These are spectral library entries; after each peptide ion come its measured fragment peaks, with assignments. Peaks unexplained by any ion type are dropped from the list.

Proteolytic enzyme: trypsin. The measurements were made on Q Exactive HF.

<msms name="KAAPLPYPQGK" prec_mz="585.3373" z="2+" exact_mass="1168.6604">
<masses>129.102 429.246 136.076 147.113 689.362 130.087 204.134 899.494 200.140 187.107</masses>
<heights>100 39 24 16 16 13 12 8 8 7</heights>
<label>"y1-18" "y4" "immonium Y" "y1" "y6" "y1-17" "y2" "y8" "b2" "y2-17"</label>
</msms>
Conf.: 99%

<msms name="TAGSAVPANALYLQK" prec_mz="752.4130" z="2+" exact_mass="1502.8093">
<masses>1017.578 129.102 370.171 354.179 551.321 173.092 136.076 283.140 145.097 299.134 467.263 198.088 630.322 388.183 469.240 216.097 743.404 258.144 212.102 171.113 230.114 388.254 664.403 143.118</masses>
<heights>100 92 86 79 61 52 49 48 47 45 44 44 40 39 35 31 24 23 23 22 22 19 19 18</heights>
<label>"y9" "y1-18" "b5-18" "int. PANA" "y4" "b2" "immonium Y" "int. PAN" "a2" "b4-18" "int. PANAL" "int. AGS-18" "int. PANALY" "b5" "b6-18" "int. AGS" "prec-18(2+)" "y2-17" "b3-18" "int. AV" "b3" "y3" "y5" "int. AV-28"</label>
</msms>
Conf.: 99%

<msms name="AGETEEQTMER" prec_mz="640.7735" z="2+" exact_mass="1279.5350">
<masses>175.119 793.350 1023.439 922.385 129.066 536.249 664.308 258.109 187.071 213.087 203.103 231.096 304.161 775.345 1005.432 159.077 341.144</masses>
<heights>100 83 66 61 59 55 47 37 36 31 30 27 25 23 22 21 18</heights>
<label>"y1" "y6" "y8" "y7" "b2" "y4" "y5" "b3" "int. GE" "int. ET-18" "int. ET-28" "int. ET" "y2" "y6-18" "y8-18" "int. GE-28" "b4-18"</label>
</msms>
Conf.: 99%